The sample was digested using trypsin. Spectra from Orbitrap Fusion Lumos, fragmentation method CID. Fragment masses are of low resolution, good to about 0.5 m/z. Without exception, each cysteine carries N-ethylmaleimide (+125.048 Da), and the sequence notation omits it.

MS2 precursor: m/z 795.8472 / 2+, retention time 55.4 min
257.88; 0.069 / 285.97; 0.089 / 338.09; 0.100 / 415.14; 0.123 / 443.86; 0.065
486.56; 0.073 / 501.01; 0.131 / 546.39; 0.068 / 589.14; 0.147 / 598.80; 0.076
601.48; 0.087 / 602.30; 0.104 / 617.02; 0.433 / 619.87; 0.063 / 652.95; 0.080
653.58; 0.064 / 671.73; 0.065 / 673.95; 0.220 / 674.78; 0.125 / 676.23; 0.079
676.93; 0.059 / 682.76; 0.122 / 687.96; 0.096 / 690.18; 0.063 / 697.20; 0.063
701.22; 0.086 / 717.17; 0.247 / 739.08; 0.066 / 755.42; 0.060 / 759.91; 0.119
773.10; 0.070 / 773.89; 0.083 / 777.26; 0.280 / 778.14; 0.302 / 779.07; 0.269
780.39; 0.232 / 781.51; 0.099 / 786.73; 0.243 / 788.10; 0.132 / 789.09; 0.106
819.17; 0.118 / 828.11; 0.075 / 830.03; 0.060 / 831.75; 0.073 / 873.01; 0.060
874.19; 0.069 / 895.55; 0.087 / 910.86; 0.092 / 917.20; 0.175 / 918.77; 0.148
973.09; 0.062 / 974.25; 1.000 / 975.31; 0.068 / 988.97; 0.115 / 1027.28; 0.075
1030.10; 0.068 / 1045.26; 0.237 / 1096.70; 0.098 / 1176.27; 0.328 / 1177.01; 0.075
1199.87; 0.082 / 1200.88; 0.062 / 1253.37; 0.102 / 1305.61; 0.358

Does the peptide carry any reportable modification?
Nope.

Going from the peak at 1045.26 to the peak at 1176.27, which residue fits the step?
The peaks are 131.01 apart, matching methionine (M) with residue mass 131.04.

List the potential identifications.
VWEMAGEADTYYR
Assignment confidence: 99%

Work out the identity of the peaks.
y(8) (974.25), b(5) (617.02), y(11) (1305.61), y(10) (1176.27), y(5) (717.17), prec-H2O++ (786.73), y(9) (1045.26), b(6) (673.95), y(7) (917.20), a(5) (589.14), y(6) (788.10), y(3) (501.01), b(6) 13C (674.78), b(3) (415.14), b(9) (988.97), y(4) (602.30), b(11) (1253.37), y(2) (338.09), b(2) (285.97), y(9)-H2O (1027.28), b(8) (874.19), a(2) (257.88), y(8) 13C (975.31)

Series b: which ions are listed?
b2, b3, b5, b6, b8, b9 and b11.